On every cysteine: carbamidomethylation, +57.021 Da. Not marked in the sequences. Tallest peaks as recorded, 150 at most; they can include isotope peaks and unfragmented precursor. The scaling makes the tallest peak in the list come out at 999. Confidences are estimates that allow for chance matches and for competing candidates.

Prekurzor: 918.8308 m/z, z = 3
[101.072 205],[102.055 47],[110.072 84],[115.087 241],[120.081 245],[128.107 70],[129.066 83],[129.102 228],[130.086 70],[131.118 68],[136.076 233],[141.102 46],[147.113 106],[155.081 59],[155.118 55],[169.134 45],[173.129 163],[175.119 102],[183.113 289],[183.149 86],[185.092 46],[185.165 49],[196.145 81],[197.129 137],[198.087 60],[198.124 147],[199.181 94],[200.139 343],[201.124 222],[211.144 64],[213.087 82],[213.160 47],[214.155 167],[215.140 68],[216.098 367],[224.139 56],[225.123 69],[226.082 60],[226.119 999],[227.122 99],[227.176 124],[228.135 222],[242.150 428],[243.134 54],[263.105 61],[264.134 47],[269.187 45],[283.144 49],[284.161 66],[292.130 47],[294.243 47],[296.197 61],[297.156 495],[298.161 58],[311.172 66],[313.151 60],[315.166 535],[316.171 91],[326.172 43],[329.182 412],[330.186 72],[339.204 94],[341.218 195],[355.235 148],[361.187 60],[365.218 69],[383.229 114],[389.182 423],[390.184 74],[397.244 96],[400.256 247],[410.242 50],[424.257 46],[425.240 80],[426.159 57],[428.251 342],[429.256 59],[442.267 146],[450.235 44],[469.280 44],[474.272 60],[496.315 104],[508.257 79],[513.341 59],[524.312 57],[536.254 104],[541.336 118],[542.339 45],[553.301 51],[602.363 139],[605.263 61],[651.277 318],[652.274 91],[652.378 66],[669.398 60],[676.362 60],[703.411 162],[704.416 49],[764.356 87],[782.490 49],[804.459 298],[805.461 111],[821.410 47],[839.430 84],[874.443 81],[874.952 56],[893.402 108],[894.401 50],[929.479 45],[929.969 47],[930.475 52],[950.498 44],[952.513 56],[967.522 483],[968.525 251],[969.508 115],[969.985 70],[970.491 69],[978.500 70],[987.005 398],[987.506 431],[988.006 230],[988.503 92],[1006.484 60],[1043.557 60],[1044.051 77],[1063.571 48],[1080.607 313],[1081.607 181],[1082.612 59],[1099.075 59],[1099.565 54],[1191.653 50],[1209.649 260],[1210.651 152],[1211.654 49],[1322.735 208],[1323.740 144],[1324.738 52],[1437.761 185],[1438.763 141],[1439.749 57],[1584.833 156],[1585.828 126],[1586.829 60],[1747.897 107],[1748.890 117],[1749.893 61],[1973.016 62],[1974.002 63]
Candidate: VTNLLQLPQYFDLEIYTTGRLEK (0.99)
Elemental formula: C127H200N30O38 | Monoisotopic mass: 2753.4640 Da | Mass error: +2.4 ppm | Intensity explained: 79% | Bond coverage: 17 of 22 | Organism: Homo sapiens | Measured neutral mass: 2753.471 Da
Peak identities:
  101.07 imm(Q)
  102.06 imm(E)
  120.08 imm(F)
  129.10 y1-H2O
  130.09 y1-NH3
  136.08 imm(Y)
  147.11 y1
  173.13 a2
  183.11 b2-H2O
  183.15 int(LP-CO)
  198.09 int(TN-H2O)
  198.12 int(PQ-CO)
  199.18 int(LL-CO)
  200.14 int(NL-CO)
  201.12 b2
  211.14 int(LP)
  214.16 int(LQ-CO)
  215.14 int(LE-CO)
  216.10 int(TN)
  225.12 int(LE-H2O)
  226.12 int(PQ)
  227.12 int(PQ) M+1
  227.18 int(LL)
  228.14 int(NL)
  242.15 int(LQ)
  243.13 int(LE)
  263.11 int(FD)
  264.13 int(QY-CO)
  292.13 int(QY)
  297.16 b3-H2O
  298.16 b3-H2O M+1
  311.17 int(TNL-H2O)
  315.17 b3
  316.17 b3 M+1
  329.18 int(TNL)
  330.19 int(TNL) M+1
  339.20 int(QLP)
  341.22 int(NLL)
  355.24 int(LLQ)
  389.18 int(PQY)
  390.18 int(PQY) M+1
  400.26 a4
  410.24 b4-H2O
  428.25 b4
  429.26 b4 M+1
  442.27 int(TNLL)
  469.28 int(NLLQ)
  513.34 a5
  524.31 b5-NH3
  536.25 int(PQYF)
  541.34 b5
  542.34 b5 M+1
  602.36 y5
  651.28 int(PQYFD)
  669.40 b6
  703.41 y6
  704.42 y6 M+1
  804.46 y7
  805.46 y7 M+1
  874.44 y14++
  874.95 y14++ M+1
  929.48 y15-H2O++
  929.97 y15-NH3++
  930.48 y15-NH3++ M+1
  950.50 y8-NH3
  967.52 y8
  968.53 y8 M+1
  978.50 y16-NH3++
  987.01 y16++
  987.51 y16++ M+1
  988.01 y16++ M+2
  988.50 y16++ M+3
  1043.56 y17++
  1044.05 y17++ M+1
  1063.57 y9-NH3
  1080.61 y9
  1081.61 y9 M+1
  1082.61 y9 M+2
  1209.65 y10
  1210.65 y10 M+1
  1211.65 y10 M+2
  1322.74 y11
  1323.74 y11 M+1
  1324.74 y11 M+2
  1437.76 y12
  1438.76 y12 M+1
  1584.83 y13
  1585.83 y13 M+1
  1586.83 y13 M+2
  1747.90 y14
  1748.89 y14 M+1
  1749.89 y14 M+2
  1973.02 y16

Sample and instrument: organism=Homo sapiens. Recorded for this sample: material: peripheral blood mononuclear cells; treatment: inflammatory stimulation; extract: nuclear proteins; method: Q Exactive LC-MS/MS. Proteins were cut into peptides with trypsin. Fragmentation was done with HCD.